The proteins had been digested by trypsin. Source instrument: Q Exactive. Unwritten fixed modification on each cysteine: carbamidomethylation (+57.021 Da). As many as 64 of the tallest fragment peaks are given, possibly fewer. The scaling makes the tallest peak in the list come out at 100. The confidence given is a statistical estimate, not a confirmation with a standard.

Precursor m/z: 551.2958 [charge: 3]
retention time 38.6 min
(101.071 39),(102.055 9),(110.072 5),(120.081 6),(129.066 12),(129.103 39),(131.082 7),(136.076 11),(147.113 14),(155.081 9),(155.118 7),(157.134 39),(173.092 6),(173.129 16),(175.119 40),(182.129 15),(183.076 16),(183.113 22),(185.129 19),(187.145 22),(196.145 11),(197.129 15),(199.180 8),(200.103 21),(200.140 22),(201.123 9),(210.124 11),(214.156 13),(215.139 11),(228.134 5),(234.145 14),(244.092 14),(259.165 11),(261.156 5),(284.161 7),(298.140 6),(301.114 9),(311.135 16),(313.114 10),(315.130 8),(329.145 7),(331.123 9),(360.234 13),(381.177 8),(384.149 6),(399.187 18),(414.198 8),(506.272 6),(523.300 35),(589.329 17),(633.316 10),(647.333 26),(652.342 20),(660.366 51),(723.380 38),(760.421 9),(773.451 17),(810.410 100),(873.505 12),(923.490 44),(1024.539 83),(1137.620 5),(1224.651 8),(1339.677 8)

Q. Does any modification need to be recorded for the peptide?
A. No, none.

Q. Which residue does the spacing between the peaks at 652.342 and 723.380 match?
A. The spacing comes out at 71.038. That corresponds to alanine (A), residue mass 71.037.

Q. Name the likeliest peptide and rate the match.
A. IAQDSITLSAEYGKR
Match confidence: near certain

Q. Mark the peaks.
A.
- y1, 175.119
- y3, 360.234
- y4, 523.300
- y5, 652.342
- y6, 723.380
- y7, 810.410
- y8, 923.490
- y9, 1024.539
- y10, 1137.620
- y11, 1224.651
- y12, 1339.677
- b2, 185.129
- y4-NH3, 506.272
- a2, 157.134
- internal SI-CO, 173.129
- internal SI-H2O, 183.113
- internal IT-CO, 187.145
- internal IT-H2O, 197.129
- internal AQ, 200.103
- internal SI, 201.123
- internal IT, 215.139
- internal QD, 244.092
- internal QDS-H2O, 313.114
- internal AQD, 315.130
- internal QDS, 331.123
- imm(Q), 101.071
- imm(E), 102.055
- imm(Y), 136.076

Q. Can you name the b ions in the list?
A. b2.